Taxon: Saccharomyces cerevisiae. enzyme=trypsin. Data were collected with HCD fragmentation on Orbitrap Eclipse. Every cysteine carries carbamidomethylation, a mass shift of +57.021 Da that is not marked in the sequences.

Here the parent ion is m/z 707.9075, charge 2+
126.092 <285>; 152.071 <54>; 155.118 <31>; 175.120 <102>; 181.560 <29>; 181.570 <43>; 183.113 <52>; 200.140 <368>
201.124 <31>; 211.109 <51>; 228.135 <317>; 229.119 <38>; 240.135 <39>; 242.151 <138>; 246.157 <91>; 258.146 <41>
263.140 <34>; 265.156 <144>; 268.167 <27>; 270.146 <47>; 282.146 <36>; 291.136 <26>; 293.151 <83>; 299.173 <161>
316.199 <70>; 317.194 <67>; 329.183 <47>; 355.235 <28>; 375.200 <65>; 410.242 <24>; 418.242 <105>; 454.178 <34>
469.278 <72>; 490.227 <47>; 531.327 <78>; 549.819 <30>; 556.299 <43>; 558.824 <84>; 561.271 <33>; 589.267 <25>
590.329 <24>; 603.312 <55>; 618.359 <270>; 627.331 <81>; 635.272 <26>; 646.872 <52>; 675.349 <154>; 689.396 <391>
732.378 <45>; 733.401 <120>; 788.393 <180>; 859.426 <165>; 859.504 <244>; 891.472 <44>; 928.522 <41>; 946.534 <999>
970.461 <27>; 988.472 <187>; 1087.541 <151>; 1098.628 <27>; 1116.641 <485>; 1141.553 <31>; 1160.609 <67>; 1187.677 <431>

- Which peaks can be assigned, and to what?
  946.53 is y9; 1116.64 is y10; 1187.68 is y11; 689.40 is y7; 200.14 is a2; 228.14 is b2; 126.09 is imm K(ac)-NH3; 618.36 is y6; 859.50 is y8; 299.17 is b3; 242.15 is int. AK(+42.01); 418.24 is y4; 175.12 is y1; 246.16 is y2; 558.82 is y10 2+; 531.33 is y5; 469.28 is b4; 317.19 is y3; 183.11 is int. SL-H2O; 211.11 is b2-NH3; 329.18 is int. AK(+42.01)S; 928.52 is y9-H2O; 258.15 is int. K(+42.01)S; 240.14 is int. K(+42.01)S-H2O; 282.15 is b3-NH3; 201.12 is int. SL; 355.24 is int. LAK(+42.01); 1098.63 is b10

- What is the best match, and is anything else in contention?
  {"NLAK(+42.01)SK(+42.01)ASLTAAR": "probable, 90%"}

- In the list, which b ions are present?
  b2, b3, b4 and b10.

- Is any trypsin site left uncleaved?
  No.

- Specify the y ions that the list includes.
  y1, y2, y3, y4, y5, y6, y7, y8, y9, y10 and y11.